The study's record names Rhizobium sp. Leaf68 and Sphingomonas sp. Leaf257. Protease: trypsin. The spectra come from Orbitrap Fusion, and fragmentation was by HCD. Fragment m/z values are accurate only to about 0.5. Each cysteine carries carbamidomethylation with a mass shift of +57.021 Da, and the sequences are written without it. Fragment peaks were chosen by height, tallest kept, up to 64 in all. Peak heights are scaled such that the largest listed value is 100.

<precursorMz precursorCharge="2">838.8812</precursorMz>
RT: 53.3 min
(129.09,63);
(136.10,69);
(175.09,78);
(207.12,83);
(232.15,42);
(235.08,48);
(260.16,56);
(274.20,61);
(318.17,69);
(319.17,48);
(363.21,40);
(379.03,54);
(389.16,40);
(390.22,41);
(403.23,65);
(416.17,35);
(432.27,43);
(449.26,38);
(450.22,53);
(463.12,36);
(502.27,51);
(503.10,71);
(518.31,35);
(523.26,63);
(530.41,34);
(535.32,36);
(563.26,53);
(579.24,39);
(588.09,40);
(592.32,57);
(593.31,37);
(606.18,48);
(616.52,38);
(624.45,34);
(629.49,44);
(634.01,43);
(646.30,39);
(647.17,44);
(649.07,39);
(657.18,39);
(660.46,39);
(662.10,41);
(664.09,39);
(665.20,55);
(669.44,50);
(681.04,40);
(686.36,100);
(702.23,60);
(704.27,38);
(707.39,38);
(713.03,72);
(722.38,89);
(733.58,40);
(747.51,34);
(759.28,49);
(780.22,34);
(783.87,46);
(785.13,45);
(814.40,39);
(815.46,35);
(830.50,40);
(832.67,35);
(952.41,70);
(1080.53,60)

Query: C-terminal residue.
That is arginine (R).

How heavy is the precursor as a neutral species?
1675.748 Da, i.e. (m/z − 1.00728) × 2.

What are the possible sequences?
AYQSFQDDGYVEVR
Chance of being right: 0.99

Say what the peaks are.
175.09 is y1; 274.20 is y2; 403.23 is y3; 502.27 is y4; 722.38 is y6; 952.41 is y8; 1080.53 is y9; 235.08 is b2; 363.21 is b3; 450.22 is b4; 579.24 is b5-H2O; 207.12 is a2; 136.10 is imm. Y